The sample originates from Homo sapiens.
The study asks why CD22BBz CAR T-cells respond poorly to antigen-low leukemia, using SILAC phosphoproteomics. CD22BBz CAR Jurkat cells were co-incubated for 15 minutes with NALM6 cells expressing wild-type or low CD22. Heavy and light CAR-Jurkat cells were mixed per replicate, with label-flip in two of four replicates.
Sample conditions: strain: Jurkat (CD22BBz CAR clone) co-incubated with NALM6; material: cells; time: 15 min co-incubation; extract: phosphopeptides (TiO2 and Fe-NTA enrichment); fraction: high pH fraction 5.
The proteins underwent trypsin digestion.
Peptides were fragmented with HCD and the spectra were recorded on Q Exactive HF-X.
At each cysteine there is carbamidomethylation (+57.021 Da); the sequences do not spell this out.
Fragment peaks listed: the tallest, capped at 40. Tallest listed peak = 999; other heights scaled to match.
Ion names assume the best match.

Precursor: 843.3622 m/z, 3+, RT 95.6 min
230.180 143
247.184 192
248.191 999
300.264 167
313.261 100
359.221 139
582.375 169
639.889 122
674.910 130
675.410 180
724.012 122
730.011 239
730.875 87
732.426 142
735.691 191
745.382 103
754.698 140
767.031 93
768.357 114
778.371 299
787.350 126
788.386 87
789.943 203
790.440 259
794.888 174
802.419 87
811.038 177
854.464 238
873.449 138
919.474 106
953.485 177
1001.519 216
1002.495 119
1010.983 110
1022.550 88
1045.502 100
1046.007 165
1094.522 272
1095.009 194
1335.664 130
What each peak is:
248.191,y(2)
582.375,y(10)++
674.910,y(12)++
732.426,y(13)++
789.943,y(14)++
854.464,y(15)++
1002.495,y(17)++
230.180,y(2)-H2O
359.221,y(3)-H2O
953.485,y(17)-H3PO4++
675.410,y(12)++ 13C
790.440,y(14)++ 13C
Leading candidate: AGNS(ph)DS(ph)EEDDANGR(+6)VELILEPK(+4)
Reliability: 0.90
Modifications: phosphorylation on S4, phosphorylation on S6, a heavy SILAC label on R14 and a SILAC label on K22
Molecular formula: C90[13C]6H154[2H]4N28O47P2
Theoretical neutral mass: 2527.0762 Da
Error: -4.5 ppm
Bonds covered: 7 of 21
Measured neutral mass: 2527.065 Da